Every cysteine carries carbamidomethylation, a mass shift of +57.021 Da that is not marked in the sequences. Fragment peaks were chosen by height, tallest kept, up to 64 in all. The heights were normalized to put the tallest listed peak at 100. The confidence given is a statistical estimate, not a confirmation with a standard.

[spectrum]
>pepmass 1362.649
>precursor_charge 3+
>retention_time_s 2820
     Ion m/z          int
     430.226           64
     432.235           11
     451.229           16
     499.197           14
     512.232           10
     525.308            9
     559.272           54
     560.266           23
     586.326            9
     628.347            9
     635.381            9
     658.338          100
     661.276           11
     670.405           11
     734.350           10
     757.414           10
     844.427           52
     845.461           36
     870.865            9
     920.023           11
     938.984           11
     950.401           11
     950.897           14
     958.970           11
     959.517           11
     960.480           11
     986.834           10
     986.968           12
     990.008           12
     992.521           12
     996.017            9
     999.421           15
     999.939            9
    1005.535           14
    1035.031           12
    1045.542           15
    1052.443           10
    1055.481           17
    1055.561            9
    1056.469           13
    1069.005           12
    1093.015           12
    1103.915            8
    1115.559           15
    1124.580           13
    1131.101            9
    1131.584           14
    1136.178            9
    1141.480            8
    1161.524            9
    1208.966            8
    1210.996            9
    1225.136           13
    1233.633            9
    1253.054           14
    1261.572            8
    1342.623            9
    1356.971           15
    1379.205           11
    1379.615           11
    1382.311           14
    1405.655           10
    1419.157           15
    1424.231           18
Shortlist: {"GYVTNWGEGSDPADDYVAVLDLTTNTVTSSISVVEGPEK": 0.60, "none of these": 0.40}
Identified fragments: 430.23 y4; 559.27 y5; 658.34 y6; 661.28 internal PADDYV; 757.41 y7; 844.43 y8; 1045.54 y20 2+; 1131.58 y11; 1356.97 precursor-NH3 3+

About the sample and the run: Species sampled: Flavobacterium sp. F52. Sample conditions: strain: DSM2064 (UW101); material: whole cells; medium: minimal A medium with glucose. The digesting enzyme was trypsin. Acquisition instrument: Orbitrap Fusion.